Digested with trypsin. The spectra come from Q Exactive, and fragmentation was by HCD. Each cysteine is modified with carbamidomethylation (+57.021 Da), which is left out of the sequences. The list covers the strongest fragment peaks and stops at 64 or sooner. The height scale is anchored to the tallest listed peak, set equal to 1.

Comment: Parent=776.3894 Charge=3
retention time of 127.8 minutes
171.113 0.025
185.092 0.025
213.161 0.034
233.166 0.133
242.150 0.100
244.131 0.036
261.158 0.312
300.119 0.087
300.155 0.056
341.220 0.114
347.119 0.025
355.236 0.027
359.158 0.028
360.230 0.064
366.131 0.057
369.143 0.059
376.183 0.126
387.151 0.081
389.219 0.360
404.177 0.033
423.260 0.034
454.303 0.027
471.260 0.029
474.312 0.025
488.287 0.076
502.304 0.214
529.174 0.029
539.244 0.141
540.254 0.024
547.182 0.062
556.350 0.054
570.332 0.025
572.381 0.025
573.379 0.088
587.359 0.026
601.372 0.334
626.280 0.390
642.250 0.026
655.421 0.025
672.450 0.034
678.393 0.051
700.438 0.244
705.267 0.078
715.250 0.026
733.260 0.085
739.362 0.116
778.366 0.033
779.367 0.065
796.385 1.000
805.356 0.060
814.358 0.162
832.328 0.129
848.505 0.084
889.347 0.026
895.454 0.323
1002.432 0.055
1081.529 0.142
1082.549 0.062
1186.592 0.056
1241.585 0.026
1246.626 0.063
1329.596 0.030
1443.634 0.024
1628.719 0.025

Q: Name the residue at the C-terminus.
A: Lysine (K)

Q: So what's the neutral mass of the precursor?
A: In daltons, 2326.146, from (m/z − 1.00728) × 3.

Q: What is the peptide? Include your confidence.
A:
1) FLQLVVPSDSCWVGLSYDNK (0.99)

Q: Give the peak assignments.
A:
| m/z | ion |
|---|---|
| 796.385 | y(7) |
| 626.280 | y(5) |
| 389.219 | b(3) |
| 601.372 | b(5) |
| 895.454 | y(8) |
| 261.158 | b(2) |
| 700.438 | b(6) |
| 502.304 | b(4) |
| 814.358 | y(14) 2+ |
| 1081.529 | y(9) |
| 539.244 | y(4) |
| 233.166 | a(2) |
| 376.183 | y(3) |
| 739.362 | y(6) |
| 341.220 | internal-QLV |
| 242.150 | internal-LQ |
| 573.379 | a(5) |
| 300.119 | internal-PSD |
| 733.260 | internal-PSDSCW |
| 387.151 | internal-PSDS |
| 779.367 | y(7)-NH3 |
| 1246.626 | b(11) |
| 547.182 | internal-PSDSC |
| 805.356 | y(14)-H2O 2+ |
| 366.131 | internal-SYD |
| 244.131 | y(2)-NH3 |
| 213.161 | internal-LV |
| 672.450 | a(6) |
| 778.366 | y(7)-H2O |
| 359.158 | y(3)-NH3 |
| 355.236 | internal-LQL |
| 454.303 | internal-LQLV |
| 171.113 | internal-GL |
| 347.119 | internal-CW |
| 185.092 | internal-PS |
| 474.312 | a(4) |
| 1443.634 | y(12) |

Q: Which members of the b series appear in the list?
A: b2, b3, b4, b5, b6 and b11.

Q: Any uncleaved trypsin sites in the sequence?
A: No missed sites.

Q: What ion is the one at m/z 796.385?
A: Peak at m/z 796.385, assigned y(7): the last 7 residues (GLSYDNK), charge 1+.

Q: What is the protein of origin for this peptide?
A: T-cell surface glycoprotein YE1/48 (Klra1, P20937), residues 185 to 204.